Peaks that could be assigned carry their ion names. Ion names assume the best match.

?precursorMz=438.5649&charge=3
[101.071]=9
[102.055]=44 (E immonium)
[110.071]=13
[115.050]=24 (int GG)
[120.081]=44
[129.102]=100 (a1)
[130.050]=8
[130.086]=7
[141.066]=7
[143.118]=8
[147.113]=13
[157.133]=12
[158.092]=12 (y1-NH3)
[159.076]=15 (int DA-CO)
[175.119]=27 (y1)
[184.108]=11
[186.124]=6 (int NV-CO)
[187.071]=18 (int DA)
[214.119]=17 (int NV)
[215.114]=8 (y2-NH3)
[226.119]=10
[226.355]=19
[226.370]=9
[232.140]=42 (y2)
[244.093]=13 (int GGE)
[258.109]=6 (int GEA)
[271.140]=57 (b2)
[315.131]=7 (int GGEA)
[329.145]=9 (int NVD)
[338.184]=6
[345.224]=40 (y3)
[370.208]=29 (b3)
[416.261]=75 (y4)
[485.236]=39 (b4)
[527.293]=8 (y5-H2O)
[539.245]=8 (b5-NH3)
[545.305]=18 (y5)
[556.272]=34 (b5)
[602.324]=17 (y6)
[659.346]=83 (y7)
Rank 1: [Carbamidomethyl]-VNVDAVGGEALGR
Conf.: 0.75
Close rivals: another sequence or form (confidence 0.25)

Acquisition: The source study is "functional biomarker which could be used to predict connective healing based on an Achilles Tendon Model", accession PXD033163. The sample is from Homo sapiens. Sample details: material: Achilles tendon biopsy; clinical group: acute Achilles tendon rupture; method: C18 nanoLC, Q Exactive HF, data-dependent HCD. The proteins had been digested by trypsin. Dissociation method: HCD.